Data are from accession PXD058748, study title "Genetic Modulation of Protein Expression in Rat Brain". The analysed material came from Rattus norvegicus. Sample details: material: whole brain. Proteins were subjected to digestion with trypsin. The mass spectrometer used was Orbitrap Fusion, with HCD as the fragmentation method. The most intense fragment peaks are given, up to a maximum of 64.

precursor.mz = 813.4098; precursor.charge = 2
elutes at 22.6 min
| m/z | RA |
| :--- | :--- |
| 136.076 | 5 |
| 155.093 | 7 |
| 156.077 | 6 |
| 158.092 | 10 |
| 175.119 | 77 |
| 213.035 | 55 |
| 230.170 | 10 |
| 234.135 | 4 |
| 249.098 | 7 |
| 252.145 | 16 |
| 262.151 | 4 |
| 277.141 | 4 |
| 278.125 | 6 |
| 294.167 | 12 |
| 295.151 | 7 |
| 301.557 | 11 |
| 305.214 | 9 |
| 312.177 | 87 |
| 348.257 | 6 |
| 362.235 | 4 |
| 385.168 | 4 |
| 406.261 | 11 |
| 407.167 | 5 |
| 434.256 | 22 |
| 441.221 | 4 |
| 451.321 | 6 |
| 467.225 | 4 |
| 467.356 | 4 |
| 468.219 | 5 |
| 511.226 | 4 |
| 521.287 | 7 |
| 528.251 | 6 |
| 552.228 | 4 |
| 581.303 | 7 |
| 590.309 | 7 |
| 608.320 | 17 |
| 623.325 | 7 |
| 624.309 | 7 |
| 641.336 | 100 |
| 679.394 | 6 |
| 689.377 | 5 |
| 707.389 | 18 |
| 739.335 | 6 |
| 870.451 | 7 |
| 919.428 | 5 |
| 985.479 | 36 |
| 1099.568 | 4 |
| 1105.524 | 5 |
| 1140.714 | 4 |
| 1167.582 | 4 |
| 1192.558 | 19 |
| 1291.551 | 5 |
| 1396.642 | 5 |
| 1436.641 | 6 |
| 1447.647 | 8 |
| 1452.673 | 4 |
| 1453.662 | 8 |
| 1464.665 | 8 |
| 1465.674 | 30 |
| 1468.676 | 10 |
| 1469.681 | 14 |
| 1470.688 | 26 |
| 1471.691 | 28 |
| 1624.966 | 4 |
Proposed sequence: [TMTpro]-ESSVYDISEHR [99%]
PTMs: a TMTpro tag on the N-terminus
Formula: C63[13C]7H109N17[15N]2O25
Precursor error: +2.0 ppm
Intensity explained: 61%
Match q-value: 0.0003
From protein: Glutamate receptor ionotropic, NMDA 2B (Grin2b, Q00960)
Position in protein: 928-938
Fragment assignments:
641.336 → y5
312.177 → y2
175.119 → y1
985.479 → b6
434.256 → b1
1192.558 → y10
707.389 → b4
608.320 → b3
294.167 → y2-H2O
406.261 → a1
158.092 → y1-NH3
305.214 → cleaved tag
521.287 → b2
590.309 → b3-H2O
624.309 → y5-NH3
295.151 → y2-NH3
870.451 → b5
623.325 → y5-H2O
528.251 → y4
679.394 → a4
739.335 → y6-NH3
136.076 → immonium Y
1105.524 → y9
689.377 → b4-H2O
919.428 → y7
511.226 → y4-NH3
1167.582 → b8-H2O
441.221 → y3
467.225 → internal-ISEH